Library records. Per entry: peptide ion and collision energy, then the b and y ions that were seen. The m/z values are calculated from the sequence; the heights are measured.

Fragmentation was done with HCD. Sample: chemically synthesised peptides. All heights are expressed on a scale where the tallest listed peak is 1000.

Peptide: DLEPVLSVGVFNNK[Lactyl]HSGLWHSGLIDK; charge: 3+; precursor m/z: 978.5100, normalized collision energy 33
147.11; 405 y1+
229.12; 864 b2+
262.14; 148 y2+
358.16; 152 b3+
545.33; 140 y5+
554.28; 168 b5+
563.31; 119 y10++
632.36; 1000 y6+
769.42; 256 y7+
889.45; 151 y15++
955.50; 329 y8+
962.99; 224 y16++
1041.03; 506 y18++
1090.57; 314 y19++
1134.08; 690 y20++
1190.62; 426 y21++
1212.64; 294 y11+
1288.68; 489 y23++
1349.70; 350 y12+

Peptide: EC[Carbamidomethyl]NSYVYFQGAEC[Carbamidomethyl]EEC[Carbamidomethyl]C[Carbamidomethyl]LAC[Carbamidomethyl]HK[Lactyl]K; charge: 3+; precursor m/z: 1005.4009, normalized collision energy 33
147.11; 518 y1+
347.23; 578 y2+
484.29; 656 y3+
1262.52; 1000 y19++

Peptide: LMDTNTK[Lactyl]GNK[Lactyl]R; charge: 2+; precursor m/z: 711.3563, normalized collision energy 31
175.12; 475 y1+
245.13; 399 b2+
360.16; 294 b3+
375.24; 105 y2+
424.24; 29 y6++
461.21; 40 b4+
481.26; 18 y7++
489.28; 63 y3+
546.30; 1000 y4+
575.25; 19 b5+
589.29; 43 y9++
654.81; 74 y10++
676.30; 36 b6+
746.42; 631 y5+
847.46; 553 y6+
933.43; 5 b8+
961.51; 577 y7+
1062.55; 339 y8+
1177.58; 807 y9+
1247.59; 35 b10+
1308.62; 124 y10+

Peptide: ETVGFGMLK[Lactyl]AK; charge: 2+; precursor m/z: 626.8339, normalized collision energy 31
147.11; 927 y1+
218.15; 1000 y2+
231.10; 430 b2+
330.17; 52 b3+
360.21; 9 y6++
418.27; 262 y3+
433.74; 70 y7++
518.26; 10 b9++
531.35; 96 y4+
662.39; 121 y5+
719.41; 849 y6+
866.48; 208 y7+
923.50; 774 y8+
1022.57; 202 y9+
1035.52; 35 b9+
1106.56; 27 b10+
1123.62; 28 y10+

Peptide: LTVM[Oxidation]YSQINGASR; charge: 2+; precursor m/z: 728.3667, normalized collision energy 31
175.12; 1000 y1+
215.14; 355 b2+
262.15; 106 y2+
314.21; 218 b3+
333.19; 48 y3+
390.21; 105 y4+
461.24; 90 b4+
498.25; 52 y9++
504.25; 310 y5+
571.77; 66 y10++
617.34; 174 y6+
621.30; 95 y11++
624.31; 67 b5+
745.40; 212 y7+
832.43; 668 y8+
952.48; 280 b8+
995.49; 714 y9+
1123.55; 30 b10+
1142.53; 314 y10+
1194.58; 13 b11+
1342.64; 23 y12+

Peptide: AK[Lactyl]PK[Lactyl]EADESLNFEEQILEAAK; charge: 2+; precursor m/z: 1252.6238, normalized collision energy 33
147.11; 491 y1+
218.15; 523 y2+
272.16; 503 b2+
289.19; 590 y3+
418.23; 830 y4+
531.31; 1000 y5+
644.40; 449 y6+
901.50; 275 y8+
1030.54; 420 y9+
1117.05; 236 y19++
1177.61; 399 y10+
1291.65; 421 y11+
1491.77; 475 y13+
1620.81; 298 y14+

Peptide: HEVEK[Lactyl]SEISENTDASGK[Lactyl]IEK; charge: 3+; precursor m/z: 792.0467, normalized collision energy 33
147.11; 548 y1+
267.11; 275 b2+
276.16; 202 y2+
348.17; 212 b5++
366.18; 112 b3+
389.24; 235 y3+
495.22; 285 b4+
589.36; 162 y4+
646.38; 180 y5+
695.34; 599 b5+
732.36; 629 y13++
733.41; 622 y6+
782.37; 525 b6+
804.45; 478 y7+
893.39; 304 b16++
911.41; 1000 b7+
919.47; 437 y8+
1020.52; 176 y9+
1024.49; 625 b8+
1134.56; 305 y10+
1263.61; 144 y11+
1350.64; 186 y12+

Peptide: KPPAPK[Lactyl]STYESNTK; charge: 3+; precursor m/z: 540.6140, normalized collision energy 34
147.11; 525 y1+
181.61; 61 y3++
226.15; 229 b2+
248.16; 214 y2+
346.21; 246 b6++
362.20; 188 y3+
371.17; 70 y6++
389.73; 75 b7++
394.24; 439 b4+
449.24; 838 y4+
491.30; 78 b5+
578.28; 1000 y5+
613.80; 152 y10++
691.41; 269 b6+
737.36; 72 b13++
741.34; 942 y6+
746.37; 624 y13++
778.45; 122 b7+
842.39; 542 y7+
929.42; 603 y8+
1129.54; 72 y9+

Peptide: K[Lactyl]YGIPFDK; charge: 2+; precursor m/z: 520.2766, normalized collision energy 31
147.11; 1000 y1+
262.14; 493 y2+
310.18; 53 y5++
338.69; 23 y6++
364.19; 162 b2+
389.71; 15 b6++
409.21; 127 y3+
421.21; 164 b3+
447.22; 19 b7++
506.26; 582 y4+
534.29; 153 b4+
619.34; 54 y5+
631.34; 74 b5+
676.37; 399 y6+
778.41; 40 b6+
839.43; 145 y7+

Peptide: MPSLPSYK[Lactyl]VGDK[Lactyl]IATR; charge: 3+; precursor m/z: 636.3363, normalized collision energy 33
175.12; 90 y1+
229.10; 31 b2+
276.17; 94 y2+
316.13; 43 b3+
330.71; 33 y5++
347.20; 256 y3+
388.22; 5 y6++
416.73; 18 y7++
429.22; 124 b4+
460.29; 244 y4+
466.26; 32 y8++
488.74; 21 b8++
613.30; 43 b6+
660.40; 291 y5+
739.90; 16 y12++
775.43; 147 y6+
776.36; 76 b7+
796.44; 5 y13++
816.42; 10 b14++
832.45; 1000 y7+
931.52; 511 y8+
976.48; 73 b8+
1075.55; 24 b9+
1131.64; 47 y9+
1247.60; 17 b11+
1294.70; 5 y10+
1381.73; 7 y11+
1447.71; 6 b12+
1478.78; 5 y12+

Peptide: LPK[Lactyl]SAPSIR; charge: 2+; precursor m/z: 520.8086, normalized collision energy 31
175.12; 232 y1+
211.14; 30 b2+
288.20; 4 y2+
333.69; 2 b6++
375.24; 10 y3+
377.21; 12 b7++
415.74; 59 y7++
464.27; 1000 y8++
472.29; 72 y4+
498.29; 30 b4+
543.32; 76 y5+
569.33; 9 b5+
630.36; 304 y6+
753.41; 5 b7+
830.47; 186 y7+
866.50; 3 b8+
927.53; 71 y8+